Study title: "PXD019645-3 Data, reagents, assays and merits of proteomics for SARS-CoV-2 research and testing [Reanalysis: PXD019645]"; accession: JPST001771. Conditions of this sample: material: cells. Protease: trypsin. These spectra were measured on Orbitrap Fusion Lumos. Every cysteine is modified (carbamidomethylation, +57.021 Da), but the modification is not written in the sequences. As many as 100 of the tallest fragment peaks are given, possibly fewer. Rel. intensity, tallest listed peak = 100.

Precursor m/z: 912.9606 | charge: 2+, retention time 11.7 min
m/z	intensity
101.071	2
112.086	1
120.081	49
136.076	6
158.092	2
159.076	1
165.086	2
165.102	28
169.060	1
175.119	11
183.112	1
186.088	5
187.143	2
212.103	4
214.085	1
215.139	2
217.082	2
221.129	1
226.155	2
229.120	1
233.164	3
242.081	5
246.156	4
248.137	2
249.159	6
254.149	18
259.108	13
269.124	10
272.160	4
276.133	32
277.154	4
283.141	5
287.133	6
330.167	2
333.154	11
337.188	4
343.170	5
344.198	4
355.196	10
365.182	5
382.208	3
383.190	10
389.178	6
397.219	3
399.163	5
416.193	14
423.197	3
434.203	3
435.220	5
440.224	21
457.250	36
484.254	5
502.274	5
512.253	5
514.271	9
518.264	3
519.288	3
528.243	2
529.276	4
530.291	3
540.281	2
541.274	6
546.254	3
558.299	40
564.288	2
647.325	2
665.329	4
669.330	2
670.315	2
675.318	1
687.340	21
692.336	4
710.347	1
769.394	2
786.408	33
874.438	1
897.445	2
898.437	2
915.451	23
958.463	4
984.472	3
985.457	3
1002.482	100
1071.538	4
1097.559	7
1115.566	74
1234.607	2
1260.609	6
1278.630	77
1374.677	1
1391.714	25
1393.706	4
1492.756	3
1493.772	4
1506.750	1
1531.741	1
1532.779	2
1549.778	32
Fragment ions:
* 175.119 = y1
* 246.156 = y2
* 457.250 = y4
* 558.299 = y5
* 687.340 = y6
* 786.408 = y7
* 915.451 = y8
* 1002.482 = y9
* 1115.566 = y10
* 1278.630 = y11
* 1391.714 = y12
* 1492.756 = y13
* 1549.778 = y14
* 276.133 = b2
* 333.154 = b3
* 434.203 = b4
* 710.347 = b6
* 158.092 = y1-NH3
* 343.170 = y3-NH3
* 440.224 = y4-NH3
* 541.274 = y5-NH3
* 669.330 = y6-H2O
* 670.315 = y6-NH3
* 897.445 = y8-H2O
* 984.472 = y9-H2O
* 985.457 = y9-NH3
* 1097.559 = y10-H2O
* 1260.609 = y11-H2O
* 1374.677 = y12-NH3
* 259.108 = b2-NH3
* 416.193 = b4-H2O
* 529.276 = b5-H2O
* 692.336 = b6-H2O
* 248.137 = a2
* 159.076 = int GT
* 186.088 = int QG
* 187.143 = int TL-CO
* 212.103 = int PN
* 215.139 = int TL
* 217.082 = int SE
* 229.120 = int EV
* 249.159 = int LY-CO
* 254.149 = int GTL-H2O
* 269.124 = int QGT-H2O
* 272.160 = int GTL
* 277.154 = int LY
* 283.141 = int PNA
* 287.133 = int QGT
* 330.167 = int LSE
* 435.220 = int GTLY
* 101.071 = imm. Q
* 112.086 = imm. R-NH3
* 120.081 = imm. F
* 136.076 = imm. Y
Best candidate: FQGTLYLSEVETPNAR
Confidence: 0.99
Modifications: none
Monoisotopic mass: 1823.9054 Da
Error: +0.7 ppm
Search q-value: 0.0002
Stretches of unproven order: F1-Q2, P13-N14